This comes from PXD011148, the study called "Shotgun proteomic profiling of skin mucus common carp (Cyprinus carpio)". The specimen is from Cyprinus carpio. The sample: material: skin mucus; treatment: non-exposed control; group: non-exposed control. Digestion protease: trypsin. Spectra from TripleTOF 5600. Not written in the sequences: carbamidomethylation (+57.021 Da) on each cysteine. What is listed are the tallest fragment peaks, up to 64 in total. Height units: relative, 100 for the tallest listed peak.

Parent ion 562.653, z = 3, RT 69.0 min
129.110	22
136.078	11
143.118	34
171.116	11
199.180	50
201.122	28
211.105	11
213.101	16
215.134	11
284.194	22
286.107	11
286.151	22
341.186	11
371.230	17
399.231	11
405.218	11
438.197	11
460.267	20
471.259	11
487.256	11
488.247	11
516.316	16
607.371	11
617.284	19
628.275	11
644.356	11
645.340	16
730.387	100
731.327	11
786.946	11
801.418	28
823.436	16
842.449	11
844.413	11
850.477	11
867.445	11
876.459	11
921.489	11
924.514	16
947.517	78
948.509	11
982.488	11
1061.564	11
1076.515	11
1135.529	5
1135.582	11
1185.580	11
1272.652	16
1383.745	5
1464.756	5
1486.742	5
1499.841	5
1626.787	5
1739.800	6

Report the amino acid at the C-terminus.
It is lysine (K).

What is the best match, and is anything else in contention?
IIGIDINPDKFEIAK
ID confidence: firm, 99%
Lower-ranked matches: none close

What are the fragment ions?
730.387 is y13^2, 947.517 is y8, 199.180 is a2, 201.122 is y2-NH3, 284.194 is b3, 645.340 is y11^2, 1272.652 is y11-NH3, 488.247 is int PDKF, 607.371 is b6-H2O, 786.946 is y14^2, 850.477 is y7, 1061.564 is y9

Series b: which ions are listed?
b3.